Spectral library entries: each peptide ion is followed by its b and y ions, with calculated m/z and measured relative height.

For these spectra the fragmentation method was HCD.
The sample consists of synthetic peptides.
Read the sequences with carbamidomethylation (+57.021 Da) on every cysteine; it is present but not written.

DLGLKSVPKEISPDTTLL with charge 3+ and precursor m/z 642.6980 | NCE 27
[132.102, 0.31] [y1+] | [229.118, 0.45] [b2+] | [245.186, 0.06] [y2+] | [286.140, 0.03] [b3+] |
[399.224, 0.02] [b4+] | [614.351, 0.02] [b6+] | [634.366, 0.09] [b12++] | [713.419, 0.10] [b7+] |
[740.406, 0.06] [b14++] | [790.930, 0.03] [b15++] | [841.454, 0.24] [b16++] | [849.488, 1.00] [y16++] |
[897.996, 0.94] [b17++] | [1267.726, 0.01] [b12+]

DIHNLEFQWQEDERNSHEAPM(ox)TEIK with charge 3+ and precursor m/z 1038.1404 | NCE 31
[147.113, 0.15] [y1+] | [260.197, 0.21] [y2+] | [366.177, 1.00] [b3+] | [389.239, 0.06] [y3+] |
[480.220, 0.66] [b4+] | [490.287, 0.07] [y4+] | [593.304, 0.38] [b5+] | [722.347, 0.31] [b6+] |
[734.375, 0.29] [y6+] | [779.370, 0.14] [y13++] | [805.412, 0.21] [y7+] | [869.415, 0.13] [b7+] |
[934.455, 0.08] [y8+] | [965.434, 0.07] [y16++] | [997.474, 0.13] [b8+] | [1058.474, 0.11] [y17++] |
[1122.503, 0.11] [y18++] | [1154.504, 0.09] [b18++] | [1190.023, 0.10] [b19++] | [1196.037, 0.10] [y19++] |
[1260.558, 0.13] [y20++] | [1317.100, 0.11] [y21++]

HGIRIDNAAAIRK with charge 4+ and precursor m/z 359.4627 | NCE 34
[147.113, 0.07] [y1+] | [195.088, 0.05] [b2+] | [208.653, 0.01] [y3++] | [232.640, 0.05] [b4++] |
[244.171, 0.05] [y4++] | [279.690, 0.02] [y5++] | [303.214, 0.09] [y2+] | [308.172, 0.01] [b3+] |
[315.208, 0.01] [y6++] | [346.696, 0.66] [b6++] | [403.717, 1.00] [b7++] | [414.254, 0.02] [y11+++] |
[416.298, 0.21] [y3+] | [439.236, 0.30] [b8++] | [464.273, 0.01] [b4+] | [474.754, 0.04] [b9++] |
[487.335, 0.49] [y4+] | [510.273, 0.01] [b10++] | [558.372, 0.12] [y5+] | [629.409, 0.01] [y6+] |
[692.384, 0.04] [b6+] | [743.452, 0.01] [y7+] | [806.427, 0.09] [b7+] | [877.464, 0.01] [b8+] |
[948.501, 0.01] [b9+]

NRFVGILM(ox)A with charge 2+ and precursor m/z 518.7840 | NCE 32
[237.090, 0.49] [y2+] | [271.151, 0.04] [b2+] | [287.658, 0.01] [b5++] | [344.200, 0.05] [b6++] |
[350.174, 0.18] [y3+] | [400.742, 0.04] [b7++] | [418.220, 0.04] [b3+] | [474.260, 0.01] [b8++] |
[517.288, 0.11] [b4+] | [520.280, 0.01] [y5+] | [574.310, 0.27] [b5+] | [687.394, 1.00] [b6+] |
[800.478, 0.91] [b7+] | [922.518, 0.01] [y8+] | [947.513, 0.02] [b8+]

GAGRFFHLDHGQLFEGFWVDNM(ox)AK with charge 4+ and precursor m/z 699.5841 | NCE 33
[129.066, 0.02] [b2+] | [147.113, 0.10] [y1+] | [186.087, 0.02] [b3+] | [218.150, 0.05] [y2+] |
[342.188, 0.02] [b4+] | [347.165, 0.05] [y6++] | [365.185, 0.03] [y3+] | [440.205, 0.10] [y7++] |
[441.883, 0.17] [b12+++] | [479.228, 0.25] [y4+] | [479.578, 0.08] [b13+++] | [489.257, 0.03] [b5+] |
[501.251, 0.04] [b9++] | [569.781, 0.09] [b10++] | [571.615, 0.07] [b15+++] | [590.622, 0.06] [b16+++] |
[594.255, 0.74] [y5+] | [598.291, 0.21] [b11++] | [636.325, 0.07] [b6+] | [662.321, 1.00] [b12++] |
[693.324, 0.90] [y6+] | [701.671, 0.07] [b18+++] | [718.863, 0.81] [b13++] | [773.384, 0.06] [b7+] |
[792.397, 0.28] [b14++] | [856.918, 0.26] [b15++] | [879.403, 0.44] [y7+] | [885.429, 0.96] [b16++] |
[958.963, 0.42] [b17++] | [1001.495, 0.17] [b9+] | [1026.471, 0.05] [y8+] | [1052.003, 0.06] [b18++] |
[1083.493, 0.08] [y9+] | [1138.554, 0.06] [b10+]

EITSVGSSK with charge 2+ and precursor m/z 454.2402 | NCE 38
[147.113, 0.82] [y1+] | [234.145, 0.55] [y2+] | [243.134, 0.06] [b2+] | [321.177, 0.27] [y3+] |
[378.198, 1.00] [y4+] | [477.267, 0.53] [y5+] | [564.299, 0.43] [y6+] | [665.346, 0.56] [y7+]

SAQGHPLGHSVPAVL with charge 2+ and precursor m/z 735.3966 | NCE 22
[231.170, 0.04] [y2+] | [287.135, 0.01] [b3+] | [344.156, 0.01] [b4+] | [399.260, 0.76] [y4+] |
[481.215, 0.10] [b5+] | [486.736, 0.01] [b10++] | [498.329, 0.01] [y5+] | [536.270, 0.08] [b11++] |
[563.822, 0.01] [y11++] | [584.797, 0.05] [b12++] | [592.333, 0.01] [y12++] | [620.315, 0.37] [b13++] |
[656.362, 0.09] [y13++] | [669.849, 1.00] [b14++] | [691.352, 0.02] [b7+] | [722.420, 0.01] [y7+] |
[748.374, 0.01] [b8+] | [779.441, 0.02] [y8+] | [885.433, 0.03] [b9+] | [972.465, 0.03] [b10+] |
[989.578, 0.08] [y10+] | [1071.533, 0.63] [b11+] | [1183.658, 0.01] [y12+] | [1239.623, 0.01] [b13+]

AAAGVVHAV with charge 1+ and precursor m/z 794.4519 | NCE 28
[189.123, 0.01] [y2+] | [214.119, 0.01] [b3+] | [271.140, 0.08] [b4+] | [326.182, 1.00] [y3+] |
[370.208, 0.33] [b5+] | [425.251, 0.31] [y4+] | [469.277, 0.22] [b6+] | [524.319, 0.02] [y5+] |
[581.341, 0.08] [y6+] | [606.336, 0.76] [b7+] | [652.378, 0.10] [y7+] | [677.373, 0.72] [b8+] |
[723.415, 0.02] [y8+]

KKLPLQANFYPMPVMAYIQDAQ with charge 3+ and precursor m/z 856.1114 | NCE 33
[129.102, 0.36] [b2++] | [147.076, 1.00] [y1+] | [218.114, 0.27] [y2+] | [257.197, 0.02] [b2+] |
[333.140, 0.10] [y3+] | [370.281, 0.06] [b3+] | [447.282, 0.01] [b8++] | [461.199, 0.07] [y4+] |
[520.816, 0.03] [b9++] | [574.283, 0.03] [y5+] | [580.418, 0.01] [b5+] | [602.348, 0.06] [b10++] |
[650.874, 0.05] [b11++] | [708.477, 0.02] [b6+] | [716.394, 0.10] [b12++] | [737.346, 0.01] [y6+] |
[764.921, 0.05] [b13++] | [779.514, 0.02] [b7+] | [808.384, 0.01] [y7+] | [814.455, 0.11] [b14++] |
[879.975, 0.10] [b15++] | [915.494, 0.23] [b16++] | [997.026, 0.13] [b17++] | [1040.625, 0.04] [b9+] |
[1053.568, 0.04] [b18++] | [1135.545, 0.01] [y10+] | [1203.688, 0.09] [b10+] | [1210.629, 0.02] [b21++] |
[1431.782, 0.02] [b12+]

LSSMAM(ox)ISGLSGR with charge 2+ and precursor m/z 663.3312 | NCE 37
[175.119, 0.13] [y1+] | [201.123, 0.14] [b2+] | [232.140, 0.07] [y2+] | [288.155, 0.09] [b3+] |
[319.172, 0.19] [y3+] | [419.196, 0.03] [b4+] | [432.257, 0.04] [y4+] | [454.237, 0.03] [y9++] |
[489.278, 0.31] [y5+] | [576.310, 1.00] [y6+] | [689.394, 0.66] [y7+] | [836.429, 0.23] [y8+] |
[907.467, 0.27] [y9+] | [1038.507, 0.05] [y10+] | [1125.539, 0.06] [y11+] | [1212.571, 0.04] [y12+]

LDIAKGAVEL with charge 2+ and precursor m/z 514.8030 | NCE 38
[132.102, 1.00] [y1+] | [229.118, 0.91] [b2+] | [261.145, 0.07] [y2+] | [335.200, 0.01] [b7++] |
[342.202, 0.36] [b3+] | [360.213, 0.02] [y3+] | [413.239, 0.15] [b4+] | [449.256, 0.01] [b9++] |
[488.271, 0.01] [y5+] | [598.356, 0.15] [b6+] | [616.366, 0.20] [y6+] | [669.393, 0.38] [b7+] |
[687.404, 0.16] [y7+] | [768.461, 0.08] [b8+] | [800.488, 0.06] [y8+] | [897.504, 0.03] [b9+] |
[915.515, 0.04] [y9+]